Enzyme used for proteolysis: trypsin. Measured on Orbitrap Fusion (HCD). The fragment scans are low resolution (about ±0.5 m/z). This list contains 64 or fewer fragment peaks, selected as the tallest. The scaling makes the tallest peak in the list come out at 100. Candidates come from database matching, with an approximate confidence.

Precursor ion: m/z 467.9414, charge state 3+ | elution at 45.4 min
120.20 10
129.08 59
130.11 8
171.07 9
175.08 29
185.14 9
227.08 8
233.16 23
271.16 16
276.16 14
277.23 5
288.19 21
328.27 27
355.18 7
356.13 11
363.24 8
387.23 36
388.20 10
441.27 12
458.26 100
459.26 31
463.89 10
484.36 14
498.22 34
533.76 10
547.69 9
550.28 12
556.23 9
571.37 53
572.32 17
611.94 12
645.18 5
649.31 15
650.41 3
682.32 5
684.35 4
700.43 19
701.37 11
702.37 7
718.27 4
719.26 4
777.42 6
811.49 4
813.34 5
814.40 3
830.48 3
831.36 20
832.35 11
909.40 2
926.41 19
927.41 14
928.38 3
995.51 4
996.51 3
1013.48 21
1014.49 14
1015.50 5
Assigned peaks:
- y1, 175.08
- a2, 233.16
- y2-NH3, 271.16
- y2, 288.19
- y3, 387.23
- y3 iso1, 388.20
- y4-NH3, 441.27
- y4, 458.26
- y4 iso1, 459.26
- y8++ or b8-H2O++, 463.89
- y9-H2O++, 498.22
- b5-NH3, 556.23
- y5, 571.37
- y5 iso1, 572.32
- y6-H2O, 682.32
- b6-H2O, 684.35
- y6, 700.43
- y6 iso1, 701.37
- b6, 702.37
- y7-H2O, 811.49
- b7-H2O, 813.34
- b7, 831.36
- b7 iso1, 832.35
- y8 or b8-H2O, 926.41
- y9-H2O, 995.51
- y9, 1013.48
- y9 iso1, 1014.49
Candidate peptides:
* LFKSPEEIAVLR (0.99)
Modified residues: none
Chemical formula: C65H108N16O18
Calculated mass: 1400.8028 Da
Precursor mass error: -0.3 ppm
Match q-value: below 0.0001
Precursor neutral mass: 1400.802 Da